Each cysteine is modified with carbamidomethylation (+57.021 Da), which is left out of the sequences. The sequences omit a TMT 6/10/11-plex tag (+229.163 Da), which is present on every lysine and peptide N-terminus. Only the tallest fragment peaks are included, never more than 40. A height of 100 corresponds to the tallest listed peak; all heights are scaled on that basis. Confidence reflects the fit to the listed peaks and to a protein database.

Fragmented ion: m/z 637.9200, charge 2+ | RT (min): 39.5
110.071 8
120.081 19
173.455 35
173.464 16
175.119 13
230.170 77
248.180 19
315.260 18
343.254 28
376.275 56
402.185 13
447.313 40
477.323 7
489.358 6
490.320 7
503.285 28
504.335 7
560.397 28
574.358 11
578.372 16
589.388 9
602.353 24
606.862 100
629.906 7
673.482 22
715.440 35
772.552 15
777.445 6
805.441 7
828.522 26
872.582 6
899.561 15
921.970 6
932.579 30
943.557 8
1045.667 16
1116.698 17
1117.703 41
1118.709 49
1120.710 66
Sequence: LCVIIAK
Certainty: 0.99
Modifications: only the fixed ones | Chemical formula: C53[13C]8H109N11[15N]2O13S | Monoisotopic mass: 1273.8198 Da | Mass error: +4.5 ppm | Bond coverage: 6 of 6
Fragment annotation:
m/z 230.170: intact tag
m/z 376.275: y1
m/z 447.313: y2
m/z 715.440: b4
m/z 932.579: y6
m/z 343.254: b1
m/z 503.285: b2
m/z 560.397: y3
m/z 828.522: b5
m/z 602.353: b3
m/z 673.482: y4
m/z 315.260: a1
m/z 899.561: b6
m/z 772.552: y5
m/z 574.358: a3

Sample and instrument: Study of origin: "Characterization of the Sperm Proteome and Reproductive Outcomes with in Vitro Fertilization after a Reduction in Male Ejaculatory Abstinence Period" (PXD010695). The sample was taken from Homo sapiens. The sample: material: sperm from semen; clinical group: normal. The proteins underwent trypsin digestion. Acquisition: HCD on Orbitrap Fusion.